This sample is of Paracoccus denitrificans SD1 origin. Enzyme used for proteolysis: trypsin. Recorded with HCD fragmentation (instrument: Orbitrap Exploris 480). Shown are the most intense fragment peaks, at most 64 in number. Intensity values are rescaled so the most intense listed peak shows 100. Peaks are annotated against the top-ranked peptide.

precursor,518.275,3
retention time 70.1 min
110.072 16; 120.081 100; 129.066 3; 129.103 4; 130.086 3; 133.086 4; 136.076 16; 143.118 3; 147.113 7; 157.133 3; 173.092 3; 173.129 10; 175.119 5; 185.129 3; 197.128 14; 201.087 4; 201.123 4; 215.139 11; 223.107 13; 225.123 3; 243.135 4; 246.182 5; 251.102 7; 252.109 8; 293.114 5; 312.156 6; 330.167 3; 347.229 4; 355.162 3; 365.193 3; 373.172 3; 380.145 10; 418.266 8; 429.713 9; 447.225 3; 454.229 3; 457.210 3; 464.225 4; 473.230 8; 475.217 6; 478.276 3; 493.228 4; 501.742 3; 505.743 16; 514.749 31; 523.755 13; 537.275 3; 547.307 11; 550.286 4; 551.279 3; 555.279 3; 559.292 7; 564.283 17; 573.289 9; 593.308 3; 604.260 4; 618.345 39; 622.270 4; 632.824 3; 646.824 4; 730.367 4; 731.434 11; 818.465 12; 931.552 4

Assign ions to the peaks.
147.11 is y1, 246.18 is y2, 347.23 is y3, 418.27 is y4, 547.31 is y5, 618.35 is y6, 731.43 is y7, 818.47 is y8, 931.55 is y9, 243.14 is b2, 330.17 is b3, 493.23 is b4, 622.27 is b5, 129.10 is y1-H2O, 130.09 is y1-NH3, 201.12 is y4-NH3^2+, 225.12 is b2-H2O, 312.16 is b3-H2O, 475.22 is b4-H2O, 604.26 is b5-H2O, 215.14 is a2, 373.17 is AEAT internal, 380.15 is SYE internal, 136.08 is imm(Y)

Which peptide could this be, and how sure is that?
1. EISYELSIAEATVK (prob. 99%)

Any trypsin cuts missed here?
Zero.

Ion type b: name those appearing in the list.
b2, b3, b4 and b5.

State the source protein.
Two component transcriptional regulator, LuxR family (Pden_2354, A1B4K0), residues 192 to 205.